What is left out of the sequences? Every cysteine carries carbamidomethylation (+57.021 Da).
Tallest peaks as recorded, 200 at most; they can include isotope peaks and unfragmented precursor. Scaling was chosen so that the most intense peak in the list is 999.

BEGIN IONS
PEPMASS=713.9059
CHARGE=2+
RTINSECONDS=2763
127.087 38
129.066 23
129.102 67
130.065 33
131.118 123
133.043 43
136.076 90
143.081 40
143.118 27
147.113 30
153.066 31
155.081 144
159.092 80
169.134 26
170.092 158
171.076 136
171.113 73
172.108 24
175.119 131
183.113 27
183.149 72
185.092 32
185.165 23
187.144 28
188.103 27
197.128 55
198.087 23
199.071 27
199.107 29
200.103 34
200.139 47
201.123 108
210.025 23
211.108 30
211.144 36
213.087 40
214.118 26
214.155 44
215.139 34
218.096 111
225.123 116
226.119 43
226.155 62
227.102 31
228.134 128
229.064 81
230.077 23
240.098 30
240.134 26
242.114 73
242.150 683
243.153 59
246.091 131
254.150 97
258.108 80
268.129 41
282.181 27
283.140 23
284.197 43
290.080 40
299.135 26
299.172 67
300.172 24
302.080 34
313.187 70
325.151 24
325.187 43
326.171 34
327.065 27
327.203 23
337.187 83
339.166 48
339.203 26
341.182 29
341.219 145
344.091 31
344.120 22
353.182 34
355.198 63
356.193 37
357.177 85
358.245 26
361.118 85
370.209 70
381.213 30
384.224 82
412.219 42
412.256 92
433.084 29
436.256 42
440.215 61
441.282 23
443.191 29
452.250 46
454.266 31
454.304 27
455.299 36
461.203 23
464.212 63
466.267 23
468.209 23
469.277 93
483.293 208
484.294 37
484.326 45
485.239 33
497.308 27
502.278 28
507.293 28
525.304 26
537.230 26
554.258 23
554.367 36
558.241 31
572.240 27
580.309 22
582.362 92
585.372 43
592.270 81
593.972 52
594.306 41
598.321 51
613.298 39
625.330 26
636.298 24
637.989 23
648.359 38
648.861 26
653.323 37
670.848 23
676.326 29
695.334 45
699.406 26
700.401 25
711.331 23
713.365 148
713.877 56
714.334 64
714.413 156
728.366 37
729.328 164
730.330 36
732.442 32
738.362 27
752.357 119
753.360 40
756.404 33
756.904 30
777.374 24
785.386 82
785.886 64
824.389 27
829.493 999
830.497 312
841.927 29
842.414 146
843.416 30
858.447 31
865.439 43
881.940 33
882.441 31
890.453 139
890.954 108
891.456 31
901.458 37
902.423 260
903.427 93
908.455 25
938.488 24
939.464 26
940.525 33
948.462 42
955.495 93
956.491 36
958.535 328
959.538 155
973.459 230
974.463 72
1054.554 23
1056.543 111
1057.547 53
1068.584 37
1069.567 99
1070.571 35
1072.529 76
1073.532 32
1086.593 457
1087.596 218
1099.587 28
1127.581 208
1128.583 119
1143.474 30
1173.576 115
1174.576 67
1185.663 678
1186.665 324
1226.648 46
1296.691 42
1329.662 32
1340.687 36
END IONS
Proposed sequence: IQVQEPFTRPVL
Assignment confidence: firm
Precursor error: -0.5 ppm
Matched intensity: 37%
Cleavages seen: 9 of 11
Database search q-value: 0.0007
Neutral mass: 1425.797 Da
Residues whose order the peaks leave open: I1-Q2, P10-V11
Ions assigned: 214.155: a2, 225.123: b2-NH3, 242.150: b2, 243.153: b2 M+1, 339.166: internal VQE-H2O, 341.219: b3, 356.193: internal QVQ, 357.177: internal VQE, 441.282: a4, 452.250: b4-NH3, 469.277: b4, 484.326: y4, 502.278: internal PFTR, 580.309: b5-H2O, 585.372: y5, 598.321: b5, 648.359: b11²⁺, 648.861: b11²⁺ M+1, 732.442: y6, 829.493: y7, 830.497: y7 M+1, 940.525: y8-H2O, 958.535: y8, 959.538: y8 M+1, 1068.584: y9-H2O, 1069.567: y9-NH3, 1070.571: y9-NH3 M+1, 1086.593: y9, 1087.596: y9 M+1, 1099.587: b9, 1185.663: y10, 1186.665: y10 M+1, 1296.691: y11-NH3

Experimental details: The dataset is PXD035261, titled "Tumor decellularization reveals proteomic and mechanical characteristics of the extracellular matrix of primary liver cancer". The sample is from Homo sapiens. The digesting enzyme was trypsin. The fragmentation method was HCD, and the measurements were made on Orbitrap Fusion Lumos.